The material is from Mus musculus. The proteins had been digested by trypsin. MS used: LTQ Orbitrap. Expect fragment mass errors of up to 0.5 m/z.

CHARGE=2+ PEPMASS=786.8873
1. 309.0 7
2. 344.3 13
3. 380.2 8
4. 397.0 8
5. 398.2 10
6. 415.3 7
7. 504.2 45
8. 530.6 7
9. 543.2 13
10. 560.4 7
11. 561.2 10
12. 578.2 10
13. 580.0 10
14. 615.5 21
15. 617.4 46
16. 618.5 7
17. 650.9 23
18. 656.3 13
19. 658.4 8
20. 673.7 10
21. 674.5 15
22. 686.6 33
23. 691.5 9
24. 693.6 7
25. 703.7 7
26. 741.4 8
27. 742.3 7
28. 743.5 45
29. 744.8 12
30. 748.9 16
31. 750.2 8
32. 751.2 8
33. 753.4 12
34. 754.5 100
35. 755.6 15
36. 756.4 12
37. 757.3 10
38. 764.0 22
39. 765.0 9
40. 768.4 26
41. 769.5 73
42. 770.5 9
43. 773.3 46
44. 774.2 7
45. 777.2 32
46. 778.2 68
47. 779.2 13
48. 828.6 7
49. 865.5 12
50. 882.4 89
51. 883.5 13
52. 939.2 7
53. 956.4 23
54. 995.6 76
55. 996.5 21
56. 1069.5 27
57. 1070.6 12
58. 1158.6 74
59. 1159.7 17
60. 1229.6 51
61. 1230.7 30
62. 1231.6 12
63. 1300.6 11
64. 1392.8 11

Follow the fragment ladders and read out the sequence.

The precursor ion (m/z 786.8873, charge 2+) has a neutral mass of 1571.760 Da.

The y ions, taken from the C-terminus, build up from water plus a proton (19.018):
y? 504.2: +485.2 = an unassigned stretch
y? 617.4: +113.2 = L/I
y? 754.5: +137.1 = H
y? 882.4: +127.9 = K/Q
y? 995.6: +113.2 = L/I
y? 1158.6: +163.0 = Y
y? 1229.6: +71.0 = A
y? 1300.6: +71.0 = A
Taking the last y ion from MH+ leaves 272.2 = an unassigned stretch

The b-ion series, read from the N-terminus, with a start of 1.007 (one proton):
b? 415.3: +414.3 = an unassigned stretch
b? 578.2: +162.9 = Y
b? 956.4: +378.2 = an unassigned stretch
b? 1069.5: +113.1 = L/I
b? 1392.8: +323.3 = a mass that would fit C(+57.02) + Y, or H + W
Gap between the last b ion and the whole peptide (MH+, less water): 162.0 = an unassigned stretch

That gives [gap 272.2]AAYL(K/Q)HL[gap 323.3][gap 162.0]; these steps do not settle the rest. I and L are not distinguished.

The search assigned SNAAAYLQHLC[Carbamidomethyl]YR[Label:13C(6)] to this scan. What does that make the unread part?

Gap 272.2 -> SNA (272.112)
Gap 323.3 -> C[Carbamidomethyl]Y (323.094)
Gap 162.0 -> R[Label:13C(6)] (162.121)
Peptide mass: 1571.761 Da (calculated).

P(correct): 99%
Peak annotations:
344.3  y2 or b4
398.2  b5-NH3
415.3  b5
504.2  y3
560.4  b6-H2O
561.2  b6-NH3
578.2  b6
580.0  y8²⁺
615.5  y9²⁺ or b11²⁺
617.4  y4
618.5  y4 iso1
650.9  y10²⁺
686.6  y11²⁺
743.5  y12²⁺
754.5  y5
755.6  y5 iso1
778.2  p-H2O²⁺
865.5  y6-NH3
882.4  y6
883.5  y6 iso1
956.4  b9
995.6  y7
996.5  y7 iso1
1069.5  b10
1070.6  b10 iso1
1158.6  y8
1159.7  y8 iso1
1229.6  y9
1230.7  y9 iso1
1300.6  y10
1392.8  b12